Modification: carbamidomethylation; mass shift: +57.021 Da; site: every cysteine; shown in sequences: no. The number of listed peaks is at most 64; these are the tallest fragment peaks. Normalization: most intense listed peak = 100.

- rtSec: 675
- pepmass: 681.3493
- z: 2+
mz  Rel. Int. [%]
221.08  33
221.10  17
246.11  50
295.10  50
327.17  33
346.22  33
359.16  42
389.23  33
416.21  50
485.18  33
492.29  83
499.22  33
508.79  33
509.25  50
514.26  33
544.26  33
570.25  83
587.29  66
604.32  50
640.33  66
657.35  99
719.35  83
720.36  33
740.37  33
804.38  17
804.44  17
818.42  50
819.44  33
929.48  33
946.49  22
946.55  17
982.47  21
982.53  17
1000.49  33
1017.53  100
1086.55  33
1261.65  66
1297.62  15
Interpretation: TGSVAQVDTNIEK
P(correct): 0.99
Cleavages seen: 7 of 12 | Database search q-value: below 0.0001 | Stretches of unproven order: T1-S3, T9-I11, E12-K13
Marked peaks: {"246.11": "b3", "327.17": "b4-18", "416.21": "b5", "604.32": "y5", "719.35": "y6", "740.37": "b8-18", "818.42": "y7", "946.49": "y8", "1000.49": "y9-17", "1017.53": "y9", "1086.55": "b11"}

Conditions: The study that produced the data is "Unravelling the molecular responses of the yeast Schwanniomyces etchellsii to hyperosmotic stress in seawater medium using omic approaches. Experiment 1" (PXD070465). Experimental condition: organism: Schwanniomyces etchellsii; strain: CECT 11406; material: yeast cells. Protease: trypsin. The instrument in this experiment was TripleTOF 6600+.